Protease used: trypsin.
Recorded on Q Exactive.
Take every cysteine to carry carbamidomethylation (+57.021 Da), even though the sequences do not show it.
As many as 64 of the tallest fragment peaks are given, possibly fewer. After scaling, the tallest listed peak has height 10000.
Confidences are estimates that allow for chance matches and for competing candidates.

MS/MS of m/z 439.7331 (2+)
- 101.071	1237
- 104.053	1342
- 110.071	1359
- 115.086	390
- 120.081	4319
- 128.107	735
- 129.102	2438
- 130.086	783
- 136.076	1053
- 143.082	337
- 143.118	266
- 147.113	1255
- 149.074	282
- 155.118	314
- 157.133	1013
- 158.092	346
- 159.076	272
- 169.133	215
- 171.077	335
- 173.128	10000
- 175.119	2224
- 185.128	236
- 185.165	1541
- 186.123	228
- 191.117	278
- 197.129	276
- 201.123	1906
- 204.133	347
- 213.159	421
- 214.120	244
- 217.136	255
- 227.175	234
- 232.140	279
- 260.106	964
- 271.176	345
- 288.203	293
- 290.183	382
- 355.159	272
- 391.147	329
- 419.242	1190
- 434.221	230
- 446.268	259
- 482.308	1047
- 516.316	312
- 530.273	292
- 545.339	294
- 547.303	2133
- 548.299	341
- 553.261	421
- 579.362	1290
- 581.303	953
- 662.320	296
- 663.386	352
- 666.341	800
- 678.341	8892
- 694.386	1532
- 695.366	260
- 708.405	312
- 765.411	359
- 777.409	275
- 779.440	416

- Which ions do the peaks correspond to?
  175.119 (y1), 288.203 (y2), 419.242 (y3), 547.303 (y4), 678.341 (y5), 777.409 (y6), 201.123 (b2), 158.092 (y1-NH3), 271.176 (y2-NH3), 530.273 (y4-NH3), 173.128 (a2), 260.106 (internal-MQ), 391.147 (internal-MQM), 101.071 (Imm-Q), 104.053 (Imm-M)

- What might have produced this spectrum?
  TVMQMLR
Reliability: secure, 99%